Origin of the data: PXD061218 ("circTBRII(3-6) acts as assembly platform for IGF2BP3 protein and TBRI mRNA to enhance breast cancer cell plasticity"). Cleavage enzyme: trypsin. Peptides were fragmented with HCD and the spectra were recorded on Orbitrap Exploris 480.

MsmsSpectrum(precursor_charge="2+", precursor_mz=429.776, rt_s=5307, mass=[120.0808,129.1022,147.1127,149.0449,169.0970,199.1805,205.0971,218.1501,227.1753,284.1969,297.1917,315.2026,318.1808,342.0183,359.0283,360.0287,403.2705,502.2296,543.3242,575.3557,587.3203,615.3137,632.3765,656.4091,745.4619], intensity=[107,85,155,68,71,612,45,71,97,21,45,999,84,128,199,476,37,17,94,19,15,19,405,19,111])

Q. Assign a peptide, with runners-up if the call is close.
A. LLGFIPAK
Conf.: 99%
Other candidates: none

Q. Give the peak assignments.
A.
y(3) 315.2026
a(2) 199.1805
y(6) 632.3765
y(1) 147.1127
y(7) 745.4619
imm F 120.0808
b(2) 227.1753
y(1)-H2O 129.1022
internal LGF 318.1808
internal PA 169.0970
y(2) 218.1501
internal GF 205.0971
y(3)-H2O 297.1917
b(3) 284.1969
y(5) 575.3557

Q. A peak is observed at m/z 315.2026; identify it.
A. m/z: 315.2026 | Ion: y(3) | Description: the last 3 residues (PAK), charge 1+

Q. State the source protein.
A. Regulator of nonsense transcripts 1 (UPF1, Q92900), residues 193 to 200.

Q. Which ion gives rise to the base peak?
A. For m/z 315.2026, the assignment is y(3): the last 3 residues (PAK), charge 1+.